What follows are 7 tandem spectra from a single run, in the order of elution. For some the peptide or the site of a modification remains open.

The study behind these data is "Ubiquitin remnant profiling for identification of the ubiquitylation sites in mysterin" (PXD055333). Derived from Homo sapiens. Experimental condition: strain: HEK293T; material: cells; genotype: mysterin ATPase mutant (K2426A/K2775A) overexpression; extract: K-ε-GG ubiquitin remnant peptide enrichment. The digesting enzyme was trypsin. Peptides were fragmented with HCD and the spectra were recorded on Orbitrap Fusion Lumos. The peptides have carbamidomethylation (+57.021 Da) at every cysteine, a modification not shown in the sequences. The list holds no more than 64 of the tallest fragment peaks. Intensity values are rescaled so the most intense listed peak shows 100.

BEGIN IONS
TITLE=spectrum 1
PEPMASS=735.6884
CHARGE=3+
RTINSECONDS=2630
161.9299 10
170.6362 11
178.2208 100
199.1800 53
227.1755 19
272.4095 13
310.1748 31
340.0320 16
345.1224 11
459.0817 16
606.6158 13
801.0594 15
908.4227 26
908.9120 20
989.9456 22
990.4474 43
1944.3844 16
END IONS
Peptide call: LIYSGKQM(+15.99)NDEK(+114.04)TAADYK
Confidence: very weak
Other possibilities: LIYSGK(+114.04)QM(+15.99)NDEKTAADYK - very weak
Positional isomers that this scan does not fully resolve.
Neutral mass: 2204.043 Da
Peak annotations (best match):
ion	m/z
y2	310.1748
y15(2+)	908.4227
y16(2+)	989.9456
b2	227.1755
a2	199.1800
y16(2+) isotope	990.4474

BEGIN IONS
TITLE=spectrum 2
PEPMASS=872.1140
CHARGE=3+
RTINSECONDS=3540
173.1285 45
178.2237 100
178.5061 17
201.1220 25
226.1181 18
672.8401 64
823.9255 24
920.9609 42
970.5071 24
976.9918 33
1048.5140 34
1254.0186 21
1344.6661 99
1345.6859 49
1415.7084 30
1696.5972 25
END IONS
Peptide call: TVTSGSIQPVTQAPQAGQMVDTK(+114.04)R
Confidence: strong
Molecular formula: C108H184N34O39S; Neutral mass: 2613.320 Da
Peak annotations:
ion	m/z
y8	1048.5140
y11	1344.6661
y11(2+)	672.8401
y12	1415.7084
y16(2+)	920.9609
b2	201.1220
b10	970.5071
a2	173.1285
int QP	226.1181

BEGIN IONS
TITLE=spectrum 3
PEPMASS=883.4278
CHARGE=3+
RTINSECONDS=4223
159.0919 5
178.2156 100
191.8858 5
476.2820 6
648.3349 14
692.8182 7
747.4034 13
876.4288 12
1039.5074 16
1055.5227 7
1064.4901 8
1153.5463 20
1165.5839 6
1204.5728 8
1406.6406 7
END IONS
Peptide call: ATVECVKDQFGFINYEVGDSK(+114.04)K
Confidence: strong
Molecular formula: C116H178N30O39S; Neutral mass: 2647.262 Da
Peak annotations:
ion	m/z
y3	476.2820
y5	648.3349
y6	747.4034
y7	876.4288
y8	1039.5074
y9	1153.5463

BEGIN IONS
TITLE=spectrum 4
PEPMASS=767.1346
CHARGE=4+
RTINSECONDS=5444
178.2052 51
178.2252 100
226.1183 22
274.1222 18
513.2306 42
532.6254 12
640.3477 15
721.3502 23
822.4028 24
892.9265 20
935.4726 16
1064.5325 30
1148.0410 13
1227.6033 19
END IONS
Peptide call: LCLTLGIPQATDPDK(+114.04)TYELTTDNMLK
Confidence: strong
Molecular formula: C132H217N33O46S2; Neutral mass: 3064.509 Da
Peak annotations:
ion	m/z
y6	721.3502
y7	822.4028
y8	935.4726
y9	1064.5325
y10	1227.6033
y19(2+)	1148.0410
b2	274.1222
b6-18	640.3477
int PQATD	513.2306

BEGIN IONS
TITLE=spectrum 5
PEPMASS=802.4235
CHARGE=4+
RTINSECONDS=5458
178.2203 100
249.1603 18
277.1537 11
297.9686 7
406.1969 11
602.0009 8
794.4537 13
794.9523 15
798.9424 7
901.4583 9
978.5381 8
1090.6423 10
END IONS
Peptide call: LYEVAIDGKEEDLGSPTGELTSK(+114.04)ILSSIK
Confidence: weak
Neutral mass: 3205.665 Da
Peak annotations:
ion	m/z
y9	1090.6423
y14(2+)	794.4537
y25(3+)	901.4583
b2	277.1537
b3	406.1969
a2	249.1603
y14(2+) isotope	794.9523

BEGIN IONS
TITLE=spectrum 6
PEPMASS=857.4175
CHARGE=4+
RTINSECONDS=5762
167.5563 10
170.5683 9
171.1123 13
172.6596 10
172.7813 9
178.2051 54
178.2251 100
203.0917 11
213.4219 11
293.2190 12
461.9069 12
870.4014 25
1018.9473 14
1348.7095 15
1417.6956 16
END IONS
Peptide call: GICSSDILVQDRVQGYFASFAK(+114.04)AYETVCK
Confidence: weak
Neutral mass: 3425.641 Da
Peak annotations:
ion	m/z
y7	870.4014
y11	1417.6956
b2	171.1123

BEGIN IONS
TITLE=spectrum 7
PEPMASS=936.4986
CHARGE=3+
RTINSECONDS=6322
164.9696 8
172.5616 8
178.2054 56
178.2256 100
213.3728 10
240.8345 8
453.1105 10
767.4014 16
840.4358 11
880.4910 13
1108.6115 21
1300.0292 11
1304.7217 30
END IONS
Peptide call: YSPNCK(+114.04)LLIVSNPVDILTYVAWK
Confidence: weak
Neutral mass: 2806.474 Da
Peak annotations:
ion	m/z
y6	767.4014
y7	880.4910
y9	1108.6115
y11	1304.7217
int PNCK(+114.04)LL	840.4358